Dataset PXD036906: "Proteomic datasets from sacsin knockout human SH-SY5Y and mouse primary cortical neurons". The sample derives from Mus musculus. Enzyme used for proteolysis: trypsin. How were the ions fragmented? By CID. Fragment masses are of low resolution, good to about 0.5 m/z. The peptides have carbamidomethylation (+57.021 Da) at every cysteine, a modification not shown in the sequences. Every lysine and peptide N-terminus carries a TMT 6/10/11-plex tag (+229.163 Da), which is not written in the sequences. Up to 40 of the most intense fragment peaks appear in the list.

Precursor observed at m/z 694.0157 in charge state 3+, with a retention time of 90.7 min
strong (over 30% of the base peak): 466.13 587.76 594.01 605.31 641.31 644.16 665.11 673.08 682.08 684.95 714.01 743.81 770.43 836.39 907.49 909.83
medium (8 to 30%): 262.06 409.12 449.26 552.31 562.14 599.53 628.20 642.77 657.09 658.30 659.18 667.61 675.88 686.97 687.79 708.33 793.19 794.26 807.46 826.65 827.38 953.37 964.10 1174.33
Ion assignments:
- 262.06: y2 +SR
- 409.12: y3 +F
- 466.13: y4 +G
- 594.01: y5 +Q
- 665.11: y6 +A
- 793.19: y7 +Q
- 552.31: b7^2
- 1174.33: b8 +A
- 587.76: b8^2
- 644.16: b9^2 +L
- 708.33: b10^2 +Q
- 743.81: b11^2 +A
- 836.39: b13^2 +QG
- 909.83: b14^2 +F
- 953.37: b15^2 +S
- 827.38: b13-H2O^2
- 794.26: y7 13C
Possible identities: {"LEEQCVDALQAQGFSR": 0.99}
Modifications: only the fixed ones
Formula: C85[13C]4H143N24[15N]O30S
Calculated mass: 2079.0258 Da
Share of listed intensity explained: 52%
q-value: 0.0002
From protein: 5-oxoprolinase (Oplah, Q8K010)
Position in protein: 554-569
Neutral mass: 2079.025 Da